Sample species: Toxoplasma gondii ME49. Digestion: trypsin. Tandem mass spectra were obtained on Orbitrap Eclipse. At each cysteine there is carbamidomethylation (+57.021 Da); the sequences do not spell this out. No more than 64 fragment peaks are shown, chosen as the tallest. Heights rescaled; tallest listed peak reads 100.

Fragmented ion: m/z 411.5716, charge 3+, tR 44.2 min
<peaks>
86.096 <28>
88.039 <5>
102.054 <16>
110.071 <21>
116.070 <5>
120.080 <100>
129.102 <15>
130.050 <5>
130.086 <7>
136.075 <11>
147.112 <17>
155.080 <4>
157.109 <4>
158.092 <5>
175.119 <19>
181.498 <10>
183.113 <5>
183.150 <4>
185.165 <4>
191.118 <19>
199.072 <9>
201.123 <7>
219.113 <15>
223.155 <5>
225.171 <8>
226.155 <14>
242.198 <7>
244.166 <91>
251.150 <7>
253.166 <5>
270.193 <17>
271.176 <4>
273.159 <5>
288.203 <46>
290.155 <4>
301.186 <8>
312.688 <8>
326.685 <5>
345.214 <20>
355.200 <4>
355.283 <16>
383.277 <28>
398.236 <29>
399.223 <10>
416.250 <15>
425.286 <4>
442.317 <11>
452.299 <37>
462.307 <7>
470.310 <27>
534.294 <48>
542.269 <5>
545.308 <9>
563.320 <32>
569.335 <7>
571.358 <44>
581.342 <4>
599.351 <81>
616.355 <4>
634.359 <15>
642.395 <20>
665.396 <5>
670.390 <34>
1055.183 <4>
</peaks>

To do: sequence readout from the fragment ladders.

The precursor at m/z 411.5716 with charge 3+ has a neutral mass of 1231.693 Da.

The y series goes from the C-terminus, and its starting value is water plus a proton (19.018):
y1 147.112: +128.094 = K
y2 244.166: +97.054 = P
y3 345.214: +101.048 = T
y4 416.250: +71.036 = A
y5 563.320: +147.070 = F
y6 634.359: +71.039 = A
Last y ion to whole peptide (MH+): 598.34 = a gap, left open

The b series goes from the N-terminus, and its starting value is a proton (1.007):
b2 270.193: +269.186 = tentatively L/I + R, order unknown
b3 383.277: +113.084 = L/I
b4 470.310: +87.033 = S
b5 599.351: +129.041 = E
b6 670.390: +71.039 = A

What the steps support is <269.186>LSEAFATPK; they leave the rest open. Read L as L or I.

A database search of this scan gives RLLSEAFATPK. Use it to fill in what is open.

RL weighs 269.185, for the gap of 269.186.
Calculated mass 1231.692 Da; observed 1231.693 Da.

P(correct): 99%
Matched peaks: 86.096 is immonium L/I | 102.054 is immonium E | 120.080 is immonium F | 129.102 is y1-H2O | 130.086 is y1-NH3 | 147.112 is y1 | 183.113 is int LS-H2O | 191.118 is int AF-CO | 201.123 is int LS | 219.113 is int AF | 226.155 is y2-H2O | 242.198 is a2 | 244.166 is y2 | 253.166 is b2-NH3 | 270.193 is b2 | 273.159 is y5-H2O^2+ | 345.214 is y3 | 355.283 is a3 | 383.277 is b3 | 398.236 is y4-H2O | 399.223 is y4-NH3 | 416.250 is y4 | 442.317 is a4 | 452.299 is b4-H2O | 470.310 is b4 | 545.308 is y5-H2O | 563.320 is y5 | 571.358 is a5 | 581.342 is b5-H2O | 599.351 is b5 | 634.359 is y6 | 642.395 is a6 | 670.390 is b6